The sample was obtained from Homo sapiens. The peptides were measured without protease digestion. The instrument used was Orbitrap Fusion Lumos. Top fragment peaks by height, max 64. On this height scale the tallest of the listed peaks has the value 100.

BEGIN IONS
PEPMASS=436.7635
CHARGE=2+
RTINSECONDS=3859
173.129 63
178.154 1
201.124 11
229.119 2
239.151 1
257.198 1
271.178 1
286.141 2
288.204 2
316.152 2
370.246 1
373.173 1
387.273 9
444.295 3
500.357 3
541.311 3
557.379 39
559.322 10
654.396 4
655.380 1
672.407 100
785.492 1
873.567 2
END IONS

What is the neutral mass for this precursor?
871.512 Da, i.e. (m/z − 1.00728) × 2.

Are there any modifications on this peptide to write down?
Negative.

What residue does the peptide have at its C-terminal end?
Residue: leucine or isoleucine (L/I).

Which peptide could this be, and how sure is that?
SLDGIVRL
Assignment confidence: 99%

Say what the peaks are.
mz,ion
173.129,a2+
201.124,b2+
229.119,int(LD)
271.178,y2-NH3+
286.141,int(LDG)
288.204,y2+
316.152,b3+
370.246,y3-NH3+
373.173,b4+
387.273,y3+
500.357,y4+
557.379,y5+
654.396,y6-H2O+
655.380,y6-NH3+
672.407,y6+
785.492,y7+

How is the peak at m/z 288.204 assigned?
You are looking at y2+ at m/z 288.204, which corresponds to the last 2 residues (RL), charge 1+.

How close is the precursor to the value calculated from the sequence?
Error -0.3 ppm vs. calculated m/z 436.7636.

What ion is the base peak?
The peak at m/z 672.407 is y6+: the last 6 residues (DGIVRL), charge 1+.

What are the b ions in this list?
b2, b3 and b4.